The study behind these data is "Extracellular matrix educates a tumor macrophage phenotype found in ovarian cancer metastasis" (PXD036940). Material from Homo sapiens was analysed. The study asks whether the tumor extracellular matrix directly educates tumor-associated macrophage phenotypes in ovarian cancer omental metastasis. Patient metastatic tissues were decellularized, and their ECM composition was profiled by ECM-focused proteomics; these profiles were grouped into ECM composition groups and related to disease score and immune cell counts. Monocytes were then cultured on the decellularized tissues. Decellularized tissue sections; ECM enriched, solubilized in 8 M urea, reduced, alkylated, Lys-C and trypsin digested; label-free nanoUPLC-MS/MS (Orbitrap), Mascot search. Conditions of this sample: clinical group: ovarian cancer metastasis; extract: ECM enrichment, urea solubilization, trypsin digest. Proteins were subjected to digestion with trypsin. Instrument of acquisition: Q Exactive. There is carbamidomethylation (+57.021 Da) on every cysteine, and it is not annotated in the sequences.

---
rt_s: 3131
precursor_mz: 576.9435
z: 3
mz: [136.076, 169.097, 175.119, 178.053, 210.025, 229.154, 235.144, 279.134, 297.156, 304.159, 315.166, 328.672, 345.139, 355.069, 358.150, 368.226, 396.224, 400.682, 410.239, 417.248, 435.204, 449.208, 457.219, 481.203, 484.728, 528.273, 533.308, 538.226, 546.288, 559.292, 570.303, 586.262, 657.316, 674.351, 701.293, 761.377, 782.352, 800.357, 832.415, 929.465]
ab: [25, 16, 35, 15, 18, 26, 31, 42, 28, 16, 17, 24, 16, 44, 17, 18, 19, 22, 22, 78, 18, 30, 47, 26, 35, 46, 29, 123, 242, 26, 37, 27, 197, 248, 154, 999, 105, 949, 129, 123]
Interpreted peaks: 175.119 is y1 | 304.159 is y2 | 417.248 is y3 | 546.288 is y4 | 674.351 is y5 | 761.377 is y6 | 832.415 is y7 | 929.465 is y8 | 457.219 is b4 | 570.303 is b5 | 800.357 is b7 | 400.682 is b7²⁺ | 449.208 is b8²⁺ | 484.728 is b9²⁺ | 528.273 is y4-H2O | 657.316 is y5-NH3 | 328.672 is y5-H2O²⁺ | 782.352 is b7-H2O | 235.144 is a2 | 169.097 is PA internal | 345.139 is SQE internal | 358.150 is YGH internal | 481.203 is HLDD internal | 136.076 is imm Y
Match: VYGHLDDPASQEIER
Assignment confidence: very high, 99%
Mods: none
Mass error: -1.6 ppm
Share of listed intensity explained: 85%
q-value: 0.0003
Protein's organism: Homo sapiens
Measured neutral mass: 1727.809 Da
Order taken from the database: V1-H4